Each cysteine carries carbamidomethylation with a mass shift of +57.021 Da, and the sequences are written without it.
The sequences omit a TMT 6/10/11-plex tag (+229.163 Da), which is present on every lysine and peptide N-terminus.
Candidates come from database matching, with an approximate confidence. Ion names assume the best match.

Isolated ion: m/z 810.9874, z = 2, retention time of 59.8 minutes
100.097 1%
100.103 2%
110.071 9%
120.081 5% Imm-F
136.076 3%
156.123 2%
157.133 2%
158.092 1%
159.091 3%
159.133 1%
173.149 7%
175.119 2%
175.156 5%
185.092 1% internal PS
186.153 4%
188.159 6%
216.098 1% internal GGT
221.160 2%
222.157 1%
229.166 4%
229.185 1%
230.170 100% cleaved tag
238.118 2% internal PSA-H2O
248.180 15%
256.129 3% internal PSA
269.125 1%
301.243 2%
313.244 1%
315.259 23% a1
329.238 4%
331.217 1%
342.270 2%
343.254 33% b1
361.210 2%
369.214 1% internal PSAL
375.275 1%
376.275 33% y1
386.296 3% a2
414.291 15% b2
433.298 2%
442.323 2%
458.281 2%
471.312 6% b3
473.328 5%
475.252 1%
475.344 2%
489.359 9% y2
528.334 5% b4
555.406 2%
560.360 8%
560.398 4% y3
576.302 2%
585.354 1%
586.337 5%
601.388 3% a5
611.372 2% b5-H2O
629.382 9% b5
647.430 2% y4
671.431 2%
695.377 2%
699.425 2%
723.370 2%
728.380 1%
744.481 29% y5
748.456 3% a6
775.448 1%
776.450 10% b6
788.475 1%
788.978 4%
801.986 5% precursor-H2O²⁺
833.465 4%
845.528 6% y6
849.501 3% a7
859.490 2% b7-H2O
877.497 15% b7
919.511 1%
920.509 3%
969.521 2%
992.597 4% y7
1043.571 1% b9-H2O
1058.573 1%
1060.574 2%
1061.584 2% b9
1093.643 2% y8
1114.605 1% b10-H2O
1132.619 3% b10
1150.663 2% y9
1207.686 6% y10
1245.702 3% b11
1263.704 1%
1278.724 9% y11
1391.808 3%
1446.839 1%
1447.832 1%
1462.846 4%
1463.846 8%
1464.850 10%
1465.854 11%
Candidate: IAGGTFTPSALK
How sure: high, 99%
Mods: only the fixed ones; Molecular formula: C69[13C]8H127N15[15N]2O20; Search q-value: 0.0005; Taxon: Oreochromis niloticus; Peptide ends: one end was not made by the enzyme

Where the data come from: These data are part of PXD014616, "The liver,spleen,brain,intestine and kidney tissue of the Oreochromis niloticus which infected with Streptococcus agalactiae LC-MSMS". Sampled organism(s): Oreochromis niloticus niloticus. Nile tilapia were infected with a virulent Streptococcus agalactiae strain (HN016) or its attenuated passage-derived strain (YM001), alongside uninfected controls, to study how the pathogen causes acute meningitis. Host tissues were analysed by TMT-labelled quantitative proteomics with high-pH peptide fractionation. Sample details: fraction: 10. Digestion was done with trypsin. Spectra were acquired by HCD fragmentation; the instrument was Q Exactive.